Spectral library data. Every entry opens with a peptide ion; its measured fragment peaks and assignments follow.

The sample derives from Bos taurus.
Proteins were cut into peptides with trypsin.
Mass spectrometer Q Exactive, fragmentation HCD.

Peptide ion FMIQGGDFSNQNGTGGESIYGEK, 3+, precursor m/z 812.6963
147.113 20 y1
203.118 23
215.805 40
215.831 12
230.114 23
242.149 17
251.121 51 a2
278.113 100
303.987 15
333.177 36 y3
377.182 78
392.200 19 b3
400.230 12
496.240 43 y4
520.260 11 b4
537.245 11
564.257 28
598.337 10
636.313 10
677.337 30
696.356 24 y6
749.334 13 b7
776.407 16
877.462 23
882.413 21 y8
939.442 71 y9
941.420 10
1003.433 14
1006.498 23
1040.490 14 y10
1070.555 26
1077.527 15
1079.503 14
1097.513 44 y11
1104.002 17
1134.558 84
1183.633 11
1194.567 11
1211.552 20 y12
1247.640 41
Match probability: 0.99